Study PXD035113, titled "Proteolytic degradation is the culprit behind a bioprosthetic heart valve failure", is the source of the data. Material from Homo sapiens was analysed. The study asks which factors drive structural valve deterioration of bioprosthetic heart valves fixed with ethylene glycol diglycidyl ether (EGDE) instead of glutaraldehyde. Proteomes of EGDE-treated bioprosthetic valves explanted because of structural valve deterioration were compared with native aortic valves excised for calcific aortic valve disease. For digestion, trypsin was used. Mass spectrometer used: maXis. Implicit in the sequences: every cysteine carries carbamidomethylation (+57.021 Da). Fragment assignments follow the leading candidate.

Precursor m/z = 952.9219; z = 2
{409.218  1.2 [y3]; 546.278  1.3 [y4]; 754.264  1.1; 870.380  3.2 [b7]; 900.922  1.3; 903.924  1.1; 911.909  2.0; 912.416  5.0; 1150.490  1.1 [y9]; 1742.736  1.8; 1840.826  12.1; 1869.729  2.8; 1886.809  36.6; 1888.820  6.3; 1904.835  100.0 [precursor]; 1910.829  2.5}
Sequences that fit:
#1 QQTHM(+15.99)LDVM(+15.99)QDHFSR, 0.90
Modified residues: oxidation on M5 and oxidation on M9
Chemical formula: C78H121N25O27S2
Theoretical neutral mass: 1903.8305 Da
Explained intensity: 60%
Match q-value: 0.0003
Organism: Homo sapiens
Residues whose order the peaks leave open: Q1-L6, V8-D11, F13-R15